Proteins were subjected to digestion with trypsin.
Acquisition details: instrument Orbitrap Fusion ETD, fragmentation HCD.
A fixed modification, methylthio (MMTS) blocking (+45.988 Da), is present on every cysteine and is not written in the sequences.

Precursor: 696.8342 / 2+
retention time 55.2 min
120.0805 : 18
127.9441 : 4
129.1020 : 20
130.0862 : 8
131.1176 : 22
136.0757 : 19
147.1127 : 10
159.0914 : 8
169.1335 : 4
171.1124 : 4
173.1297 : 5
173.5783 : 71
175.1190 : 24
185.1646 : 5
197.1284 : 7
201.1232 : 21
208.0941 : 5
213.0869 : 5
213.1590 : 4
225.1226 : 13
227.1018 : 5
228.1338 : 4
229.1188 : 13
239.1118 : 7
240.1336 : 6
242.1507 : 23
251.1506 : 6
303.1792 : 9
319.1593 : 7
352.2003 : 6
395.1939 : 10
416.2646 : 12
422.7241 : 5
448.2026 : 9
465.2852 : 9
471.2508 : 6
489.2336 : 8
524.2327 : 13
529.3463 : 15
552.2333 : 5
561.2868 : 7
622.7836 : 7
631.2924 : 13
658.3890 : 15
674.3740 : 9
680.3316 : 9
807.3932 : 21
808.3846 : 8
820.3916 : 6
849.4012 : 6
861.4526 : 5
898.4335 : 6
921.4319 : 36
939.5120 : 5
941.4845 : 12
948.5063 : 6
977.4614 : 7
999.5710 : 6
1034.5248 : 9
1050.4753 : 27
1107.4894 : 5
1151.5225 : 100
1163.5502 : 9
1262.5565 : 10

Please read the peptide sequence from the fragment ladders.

Precursor (2+) at m/z 696.8342: neutral mass 1391.654 Da.

y fragments, read from the C-terminus, starting with one water and one proton (19.018):
y1 175.1190: +156.1012 = R
y2 303.1792: +128.0602 = Q
y3 416.2646: +113.0854 = L/I
y4 529.3463: +113.0817 = L/I
y5 658.3890: +129.0427 = E
y6 807.3932: +149.0042 = C(+45.99)
y7 921.4319: +114.0387 = N
y8 1050.4753: +129.0434 = E
y9 1151.5225: +101.0472 = T
What remains between the final y ion and the whole peptide (MH+)? 241.14 = possibly L/I + Q (order not shown)

These steps get as far as [241.14]TENCELLQR, leaving the gaps open. Read L as L or I.

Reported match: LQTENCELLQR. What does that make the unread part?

Gap 241.14 -> LQ (241.143)
The whole peptide comes to 1391.654 Da, against 1391.654 measured.

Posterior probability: 0.99
Marked peaks: 175.1190 (y1); 303.1792 (y2); 416.2646 (y3); 529.3463 (y4); 658.3890 (y5); 807.3932 (y6); 921.4319 (y7); 1050.4753 (y8); 1151.5225 (y9); 242.1507 (b2); 395.1939 (y6-H2O++); 1262.5565 (y10-NH3); 631.2924 (y10-H2O++); 225.1226 (b2-NH3)